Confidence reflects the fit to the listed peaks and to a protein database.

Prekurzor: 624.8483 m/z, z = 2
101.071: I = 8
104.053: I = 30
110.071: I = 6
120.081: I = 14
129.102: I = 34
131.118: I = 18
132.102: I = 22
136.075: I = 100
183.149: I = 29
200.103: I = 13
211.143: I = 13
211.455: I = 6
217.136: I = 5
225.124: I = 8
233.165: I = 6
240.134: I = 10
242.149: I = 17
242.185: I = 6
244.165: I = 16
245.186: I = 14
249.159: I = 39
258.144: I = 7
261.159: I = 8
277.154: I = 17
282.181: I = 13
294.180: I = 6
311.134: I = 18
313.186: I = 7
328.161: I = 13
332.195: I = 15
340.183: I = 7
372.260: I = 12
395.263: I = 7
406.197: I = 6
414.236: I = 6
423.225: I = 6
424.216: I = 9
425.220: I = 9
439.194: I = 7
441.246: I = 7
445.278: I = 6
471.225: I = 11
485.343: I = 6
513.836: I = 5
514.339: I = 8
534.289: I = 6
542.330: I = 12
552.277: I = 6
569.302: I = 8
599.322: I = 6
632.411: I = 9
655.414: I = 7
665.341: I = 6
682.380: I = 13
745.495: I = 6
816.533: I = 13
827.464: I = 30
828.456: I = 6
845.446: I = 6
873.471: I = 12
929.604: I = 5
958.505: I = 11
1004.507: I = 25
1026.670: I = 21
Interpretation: YLEKPIT(+27.99)MLL
P(correct): 0.70
Other possibilities: YLEK(+27.99)PITMLL, probability 0.10
Localization is not certain.
Interpreted peaks (first sequence): 132.102 -> y(1); 245.186 -> y(2); 277.154 -> b(2); 406.197 -> b(3); 534.289 -> b(4); 873.471 -> b(7); 1004.507 -> b(8); 249.159 -> a(2); 340.183 -> int PIT(+27.99); 471.225 -> int PIT(+27.99)M; 104.053 -> M immonium; 136.075 -> Y immonium

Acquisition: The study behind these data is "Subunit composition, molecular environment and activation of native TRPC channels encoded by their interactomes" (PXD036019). Species in the dataset: Mus musculus and Rattus norvegicus. Sample details: material: brain plasma membrane-enriched fraction; genotype: TRPC1 knockout; treatment: affinity purification with anti-TRPC1 antibodies (1A+1B); extract: solubilised in ComplexioLyte CL-91. The digest was prepared with trypsin.